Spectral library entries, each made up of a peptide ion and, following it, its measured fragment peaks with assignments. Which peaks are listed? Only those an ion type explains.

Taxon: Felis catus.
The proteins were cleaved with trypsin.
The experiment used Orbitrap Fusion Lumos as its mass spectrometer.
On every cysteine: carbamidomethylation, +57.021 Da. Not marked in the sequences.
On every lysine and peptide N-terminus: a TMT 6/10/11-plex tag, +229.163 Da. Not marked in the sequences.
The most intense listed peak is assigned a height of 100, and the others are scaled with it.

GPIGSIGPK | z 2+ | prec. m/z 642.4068
230.170 / 100.0 whole tag
287.192 / 19.6 b1+
376.276 / 32.8 y1+
469.335 / 12.8 a3+
473.328 / 17.3 y2+
497.326 / 10.8 b3+
530.351 / 53.1 y3+
554.351 / 22.9 b4+
754.467 / 16.3 b6+
787.489 / 29.6 y6+
811.492 / 22.1 b7+
997.621 / 13.4 y8+
Match confidence: near certain, 99%